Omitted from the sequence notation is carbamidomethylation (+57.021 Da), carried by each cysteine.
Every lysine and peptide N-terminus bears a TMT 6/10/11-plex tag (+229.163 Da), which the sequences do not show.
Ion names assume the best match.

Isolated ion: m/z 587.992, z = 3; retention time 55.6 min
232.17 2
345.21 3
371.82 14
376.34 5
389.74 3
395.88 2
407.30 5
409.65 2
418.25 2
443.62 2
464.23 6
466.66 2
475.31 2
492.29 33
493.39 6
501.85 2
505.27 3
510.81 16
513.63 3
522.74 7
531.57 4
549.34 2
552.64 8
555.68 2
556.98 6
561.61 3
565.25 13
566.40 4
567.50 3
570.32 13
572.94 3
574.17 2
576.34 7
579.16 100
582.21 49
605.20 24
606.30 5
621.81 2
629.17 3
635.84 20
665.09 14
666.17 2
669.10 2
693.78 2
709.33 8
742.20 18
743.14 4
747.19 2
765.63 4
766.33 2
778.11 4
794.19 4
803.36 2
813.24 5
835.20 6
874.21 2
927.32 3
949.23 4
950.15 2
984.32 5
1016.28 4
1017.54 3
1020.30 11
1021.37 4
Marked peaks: 605.20 y5+, 742.20 y6+, 371.82 y6++, 813.24 y7+, 927.32 y8+, 984.32 y9+, 549.34 y10++, 665.09 b4+, 835.20 b6+, 949.23 b7+, 1020.30 b8+, 510.81 b8++, 579.16 b9++, 635.84 b10++, 709.33 b11++, 794.19 b13++, 570.32 b9-H2O++, 492.29 y9++ or y4+, 582.21 parent-H2O+++, 666.17 b4+ isotope, 743.14 y6+ isotope, 950.15 b7+ isotope, 1021.37 b8+ isotope
Best match: AYSNLGNAHIFLGR - 0.99
Modifications: only the fixed ones
Monoisotopic mass: 1760.9525 Da
Intensity explained: 71%
Backbone bonds with an ion: 9 of 13
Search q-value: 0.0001
Protein: G-protein-signaling modulator 1 (Gpsm1, Q6IR34)
Residues: 248-261
Taxon: Mus musculus
Precursor neutral mass: 1760.954 Da
Order taken from the database: A1-N4, L12-G13

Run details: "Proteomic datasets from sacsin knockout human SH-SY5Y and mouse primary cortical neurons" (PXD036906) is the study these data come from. The sample was obtained from Mus musculus. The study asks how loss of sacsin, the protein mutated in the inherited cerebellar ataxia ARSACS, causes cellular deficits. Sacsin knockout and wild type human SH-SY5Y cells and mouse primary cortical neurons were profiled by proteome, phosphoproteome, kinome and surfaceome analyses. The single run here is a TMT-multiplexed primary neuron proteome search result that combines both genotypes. Digested with trypsin. How were the ions fragmented? By CID. Fragment m/z values are accurate only to about 0.5.